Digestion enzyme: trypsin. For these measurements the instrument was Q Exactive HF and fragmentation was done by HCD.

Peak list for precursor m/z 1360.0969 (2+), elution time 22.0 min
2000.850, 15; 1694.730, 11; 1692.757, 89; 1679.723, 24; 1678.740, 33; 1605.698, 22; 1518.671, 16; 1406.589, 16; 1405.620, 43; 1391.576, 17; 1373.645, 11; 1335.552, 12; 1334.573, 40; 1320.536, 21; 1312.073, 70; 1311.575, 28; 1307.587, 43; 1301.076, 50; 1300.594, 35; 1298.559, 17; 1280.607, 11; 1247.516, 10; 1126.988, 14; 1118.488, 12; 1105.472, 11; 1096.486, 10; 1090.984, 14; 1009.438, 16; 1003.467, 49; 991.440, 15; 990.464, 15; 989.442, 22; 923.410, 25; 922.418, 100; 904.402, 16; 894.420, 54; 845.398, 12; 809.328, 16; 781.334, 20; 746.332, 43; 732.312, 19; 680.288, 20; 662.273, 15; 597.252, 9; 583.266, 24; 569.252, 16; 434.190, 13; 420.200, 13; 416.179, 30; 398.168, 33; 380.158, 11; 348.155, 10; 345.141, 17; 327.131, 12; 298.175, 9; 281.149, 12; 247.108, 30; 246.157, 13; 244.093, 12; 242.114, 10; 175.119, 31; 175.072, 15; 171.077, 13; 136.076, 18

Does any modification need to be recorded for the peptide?
Reportable modification: yes; propionamide on C22.

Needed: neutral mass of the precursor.
Mass (neutral) 2718.179 Da, computed as (m/z − 1.00728) × 2.

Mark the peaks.
175.119: y1+ +R; 246.157: y2+ +A; 420.200: y3+ +C[Propionamide]; 583.266: y4+ +Y; 746.332: y5+ +Y; 845.398: y6+ +V; 1003.467: y8+ +SA; 1118.488: y9+ +D; 1334.573: y11+ +SE; 175.072: b2+ +SS; 434.190: b5+ +STA; 597.252: b6+ +Y; 923.410: y16-NH3++; 1307.587: y23-H2O++; 244.093: b3-H2O+; 345.141: b4-H2O+; 416.179: b5-H2O+; 136.076: imm(Y)

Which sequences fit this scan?
SSSTAYMELNSLTSEDSAVYYC[Propionamide]AR
How sure: probable, 90%

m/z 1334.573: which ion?
What appears at m/z 1334.573 is y11+, namely the last 11 residues (SEDSAVYYCAR), charge 1+.

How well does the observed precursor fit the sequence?
theoretical_mz=1360.0967; error=+0.1 ppm.

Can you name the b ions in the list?
b2, b5 and b6.